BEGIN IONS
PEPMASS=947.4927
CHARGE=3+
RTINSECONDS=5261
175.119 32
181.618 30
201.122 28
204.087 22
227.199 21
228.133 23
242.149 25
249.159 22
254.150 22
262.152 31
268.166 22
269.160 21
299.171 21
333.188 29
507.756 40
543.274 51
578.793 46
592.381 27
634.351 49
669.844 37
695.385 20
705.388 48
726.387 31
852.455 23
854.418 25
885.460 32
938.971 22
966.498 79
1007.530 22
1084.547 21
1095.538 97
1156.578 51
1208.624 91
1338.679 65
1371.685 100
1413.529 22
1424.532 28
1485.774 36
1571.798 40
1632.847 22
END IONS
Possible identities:
- (cam)-KVVAGGGC(cam)VEAALSIYLENFATSLASR | low
- K(cam)VVAGGGC(cam)VEAALSIYLENFATSLASR | very low
Measured neutral mass: 2839.456 Da
Matched peaks, assuming the first:
- y12, 1371.685
- y10, 1095.538
- y11, 1208.624
- y9, 966.498
- b14-H2O, 1338.679
- b12, 1156.578
- b11 2+, 543.274
- y6, 634.351
- y7, 705.388
- b12 2+, 578.793
- y14, 1571.798
- b10 2+, 507.756
- b14-H2O 2+, 669.844
- y1, 175.119
- b9, 885.460
- b15-H2O 2+, 726.387
- y2, 262.152
- y3, 333.188
- internal LS, 201.122
- y8, 852.455
- internal VAG, 228.133
- b16, 1632.847
- b2-NH3, 268.166

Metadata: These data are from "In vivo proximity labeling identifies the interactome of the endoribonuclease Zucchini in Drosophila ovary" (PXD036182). This one is from Drosophila melanogaster. Conditions of this sample: material: ovary; genotype: transgenic Zucchini-TurboID; treatment: bait: Zucchini-TurboID; extract: streptavidin-enriched biotinylated peptides. Peptides were produced with trypsin as the protease. Instrument used: Orbitrap Eclipse. Fragmentation used: HCD.